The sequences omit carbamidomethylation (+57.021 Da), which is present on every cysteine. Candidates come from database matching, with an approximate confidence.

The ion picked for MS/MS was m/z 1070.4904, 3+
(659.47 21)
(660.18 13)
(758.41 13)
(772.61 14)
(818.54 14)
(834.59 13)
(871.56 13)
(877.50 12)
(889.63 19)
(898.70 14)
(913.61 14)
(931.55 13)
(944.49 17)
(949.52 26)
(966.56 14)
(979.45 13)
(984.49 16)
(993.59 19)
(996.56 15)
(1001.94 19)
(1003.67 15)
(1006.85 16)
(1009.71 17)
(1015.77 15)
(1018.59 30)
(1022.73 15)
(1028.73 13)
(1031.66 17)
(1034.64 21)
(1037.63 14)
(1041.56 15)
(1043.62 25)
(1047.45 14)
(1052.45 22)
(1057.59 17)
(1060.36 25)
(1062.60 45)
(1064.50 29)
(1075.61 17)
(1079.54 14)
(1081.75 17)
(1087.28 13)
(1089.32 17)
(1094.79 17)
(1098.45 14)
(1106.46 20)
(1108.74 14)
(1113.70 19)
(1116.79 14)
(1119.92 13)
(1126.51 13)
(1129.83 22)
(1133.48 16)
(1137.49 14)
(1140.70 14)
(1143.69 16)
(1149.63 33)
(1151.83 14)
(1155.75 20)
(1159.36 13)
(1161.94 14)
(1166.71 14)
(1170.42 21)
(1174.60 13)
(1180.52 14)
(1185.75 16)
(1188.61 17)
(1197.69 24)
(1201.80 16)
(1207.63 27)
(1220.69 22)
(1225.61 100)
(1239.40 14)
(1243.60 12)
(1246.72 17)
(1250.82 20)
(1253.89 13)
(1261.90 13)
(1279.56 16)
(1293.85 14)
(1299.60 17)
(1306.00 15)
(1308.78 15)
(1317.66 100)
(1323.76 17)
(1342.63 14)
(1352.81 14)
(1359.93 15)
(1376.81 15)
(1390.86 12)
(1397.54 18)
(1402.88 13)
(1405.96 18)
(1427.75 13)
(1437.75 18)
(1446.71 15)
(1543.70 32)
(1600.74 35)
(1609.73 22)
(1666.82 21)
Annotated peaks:
y7: 818.54
y8: 889.63
y9: 1018.59
y10: 1149.63
y11: 1220.69
y12: 1317.66
y13: 1446.71
y14: 1543.70
y14++: 772.61
y15: 1600.74
y18++: 944.49
y22++: 1188.61
b8: 949.52
b9: 1062.60
b10: 1225.61
b12: 1437.75
b14: 1609.73
b15: 1666.82
b10-H2O: 1207.63
Proposed sequence: KSDLFQDDLYPDTAGPEPAMEAEEWVAGK [confident, 99%]
Modified residues: none
Mass error: -1.7 ppm
Matched intensity: 32%
Cleavages seen: 15 of 28
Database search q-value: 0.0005
Protein's organism: Pogona vitticeps
Observed mass: 3208.449 Da
Stretches of unproven order: K1-D7, T13-A14, E23-K29

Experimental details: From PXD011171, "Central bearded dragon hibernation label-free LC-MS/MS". The sample was obtained from Pogona vitticeps. The sample was digested using trypsin. These spectra were measured on Orbitrap Fusion Lumos. Fragment tolerance: 0.5 m/z.